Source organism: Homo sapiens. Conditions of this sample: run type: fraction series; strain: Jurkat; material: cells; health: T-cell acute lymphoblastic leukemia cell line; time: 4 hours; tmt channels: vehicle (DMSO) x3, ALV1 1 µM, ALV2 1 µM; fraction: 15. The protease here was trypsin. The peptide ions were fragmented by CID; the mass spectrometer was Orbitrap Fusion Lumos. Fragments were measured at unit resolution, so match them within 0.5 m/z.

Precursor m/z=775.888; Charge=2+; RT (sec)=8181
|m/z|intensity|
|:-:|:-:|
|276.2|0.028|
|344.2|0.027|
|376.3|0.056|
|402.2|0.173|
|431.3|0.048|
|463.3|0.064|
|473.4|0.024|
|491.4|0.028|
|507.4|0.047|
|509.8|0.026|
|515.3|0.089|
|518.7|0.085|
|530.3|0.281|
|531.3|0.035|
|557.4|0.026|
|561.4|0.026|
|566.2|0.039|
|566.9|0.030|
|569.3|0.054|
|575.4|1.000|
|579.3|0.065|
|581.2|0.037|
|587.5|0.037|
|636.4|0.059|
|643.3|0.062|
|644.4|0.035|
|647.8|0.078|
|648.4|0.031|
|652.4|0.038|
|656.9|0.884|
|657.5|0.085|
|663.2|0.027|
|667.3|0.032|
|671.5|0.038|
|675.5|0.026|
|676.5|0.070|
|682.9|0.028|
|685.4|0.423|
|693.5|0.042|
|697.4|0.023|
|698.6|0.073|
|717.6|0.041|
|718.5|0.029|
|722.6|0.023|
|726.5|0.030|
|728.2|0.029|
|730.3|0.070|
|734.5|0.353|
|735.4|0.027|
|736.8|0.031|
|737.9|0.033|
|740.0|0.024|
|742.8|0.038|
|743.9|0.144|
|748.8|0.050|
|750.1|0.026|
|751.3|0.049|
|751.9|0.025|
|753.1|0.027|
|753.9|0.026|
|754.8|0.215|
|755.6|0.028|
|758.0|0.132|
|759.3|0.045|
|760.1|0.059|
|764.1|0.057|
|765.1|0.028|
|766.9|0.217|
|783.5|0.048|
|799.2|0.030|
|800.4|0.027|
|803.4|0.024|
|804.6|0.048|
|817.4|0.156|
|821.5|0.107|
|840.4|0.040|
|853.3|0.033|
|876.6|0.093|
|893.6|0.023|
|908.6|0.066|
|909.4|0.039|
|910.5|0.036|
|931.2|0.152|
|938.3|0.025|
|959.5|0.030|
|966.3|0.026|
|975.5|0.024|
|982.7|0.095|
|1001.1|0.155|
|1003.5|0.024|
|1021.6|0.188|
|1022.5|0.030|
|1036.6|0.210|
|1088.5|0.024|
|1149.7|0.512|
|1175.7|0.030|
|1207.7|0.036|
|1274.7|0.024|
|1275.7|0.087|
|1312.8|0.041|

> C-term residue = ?
Tyrosine (Y).

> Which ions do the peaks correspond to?
402.2 is y3, 515.3 is y4, 643.3 is y5, 730.3 is y6, 817.4 is y7, 1021.6 is y9, 1207.7 is y11, 344.2 is b1, 431.3 is b2, 530.3 is b3, 587.5 is b4, 734.5 is b5, 821.5 is b6, 908.6 is b7, 1036.6 is b8, 1149.7 is b9, 1312.8 is b10, 1003.5 is y9-H2O, 569.3 is b4-H2O, 803.4 is b6-H2O, 766.9 is precursor-H2O++, 531.3 is b3 isotope, 735.4 is b5 isotope, 909.4 is b7 isotope, 1022.5 is y9 isotope

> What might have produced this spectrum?
(tmt)-NSVGFSSQLYGY, 0.99

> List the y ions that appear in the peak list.
y3, y4, y5, y6, y7, y9 and y11.